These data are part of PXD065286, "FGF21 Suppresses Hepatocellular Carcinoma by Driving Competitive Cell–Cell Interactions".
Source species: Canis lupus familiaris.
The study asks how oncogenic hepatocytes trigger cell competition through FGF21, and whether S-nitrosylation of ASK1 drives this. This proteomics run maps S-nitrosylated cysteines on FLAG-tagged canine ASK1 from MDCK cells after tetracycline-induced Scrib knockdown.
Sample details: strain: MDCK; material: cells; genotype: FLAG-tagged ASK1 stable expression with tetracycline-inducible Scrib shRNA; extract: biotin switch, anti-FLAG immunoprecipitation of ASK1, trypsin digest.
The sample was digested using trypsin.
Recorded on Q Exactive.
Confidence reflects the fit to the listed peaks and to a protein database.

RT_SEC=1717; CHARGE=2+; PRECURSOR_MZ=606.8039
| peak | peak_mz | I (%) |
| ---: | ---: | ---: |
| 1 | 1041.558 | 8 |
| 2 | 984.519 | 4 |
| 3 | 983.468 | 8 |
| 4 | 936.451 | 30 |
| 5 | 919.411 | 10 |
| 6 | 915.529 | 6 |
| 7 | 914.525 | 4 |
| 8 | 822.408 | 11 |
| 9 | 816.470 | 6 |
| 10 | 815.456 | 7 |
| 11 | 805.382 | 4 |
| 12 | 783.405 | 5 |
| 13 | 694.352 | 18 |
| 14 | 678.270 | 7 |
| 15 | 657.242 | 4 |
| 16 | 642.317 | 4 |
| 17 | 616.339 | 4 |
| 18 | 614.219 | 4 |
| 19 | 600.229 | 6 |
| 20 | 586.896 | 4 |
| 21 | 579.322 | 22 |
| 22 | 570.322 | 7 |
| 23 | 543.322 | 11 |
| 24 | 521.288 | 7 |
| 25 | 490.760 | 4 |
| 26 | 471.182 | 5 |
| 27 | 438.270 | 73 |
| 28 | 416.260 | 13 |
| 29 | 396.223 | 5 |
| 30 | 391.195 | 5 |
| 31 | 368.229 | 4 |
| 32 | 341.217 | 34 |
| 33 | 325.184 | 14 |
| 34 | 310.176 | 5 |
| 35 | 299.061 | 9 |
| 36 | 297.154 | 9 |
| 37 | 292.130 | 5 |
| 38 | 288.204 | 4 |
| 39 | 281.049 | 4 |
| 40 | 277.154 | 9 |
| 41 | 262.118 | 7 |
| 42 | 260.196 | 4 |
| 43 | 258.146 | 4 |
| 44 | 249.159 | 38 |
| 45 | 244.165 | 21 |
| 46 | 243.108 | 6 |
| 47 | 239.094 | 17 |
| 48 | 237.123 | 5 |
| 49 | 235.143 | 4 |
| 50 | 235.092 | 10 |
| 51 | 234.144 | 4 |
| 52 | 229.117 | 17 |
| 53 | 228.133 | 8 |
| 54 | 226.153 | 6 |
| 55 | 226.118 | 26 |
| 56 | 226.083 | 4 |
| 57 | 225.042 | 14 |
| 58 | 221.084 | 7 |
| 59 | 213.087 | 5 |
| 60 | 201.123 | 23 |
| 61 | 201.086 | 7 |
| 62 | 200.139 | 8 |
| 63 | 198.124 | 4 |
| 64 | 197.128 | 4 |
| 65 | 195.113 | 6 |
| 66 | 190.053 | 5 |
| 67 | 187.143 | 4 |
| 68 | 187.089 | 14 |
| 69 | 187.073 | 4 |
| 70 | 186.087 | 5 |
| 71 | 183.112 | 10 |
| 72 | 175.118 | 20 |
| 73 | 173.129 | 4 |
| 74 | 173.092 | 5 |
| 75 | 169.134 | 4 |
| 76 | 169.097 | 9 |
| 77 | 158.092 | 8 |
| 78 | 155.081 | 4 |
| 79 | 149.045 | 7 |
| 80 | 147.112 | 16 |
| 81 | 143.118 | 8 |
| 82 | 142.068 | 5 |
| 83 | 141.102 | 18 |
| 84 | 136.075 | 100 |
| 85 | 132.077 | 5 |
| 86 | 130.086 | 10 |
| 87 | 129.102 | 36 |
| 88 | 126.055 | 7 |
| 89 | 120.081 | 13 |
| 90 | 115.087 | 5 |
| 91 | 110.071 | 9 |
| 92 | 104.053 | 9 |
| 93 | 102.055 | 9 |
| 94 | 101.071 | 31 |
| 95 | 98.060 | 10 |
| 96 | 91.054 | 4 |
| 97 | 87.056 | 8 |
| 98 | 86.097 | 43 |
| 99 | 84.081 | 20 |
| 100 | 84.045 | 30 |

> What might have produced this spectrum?
YLNQDYGALR
Chance of being right: 0.99

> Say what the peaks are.
84.045	imm(Q-NH3)
86.097	imm(L/I)
87.056	imm(N)
101.071	imm(Q)
136.075	imm(Y)
158.092	y1-NH3+
175.118	y1+
249.159	a2+
277.154	b2+
288.204	y2+
292.130	internal YGA
391.195	b3+
416.260	y4+
579.322	y5+
694.352	y6+
805.382	y7-NH3+
822.408	y7+
936.451	y8+
Apparently also in the isolation window: APQVYTIPPPK/2 at m/z 605.84, with y1+ 147.112, b2+ 169.097, y2+ 244.165, b3+ 297.154, y3+ 341.217, b4+ 396.223, y4+ 438.270, y8+ 914.525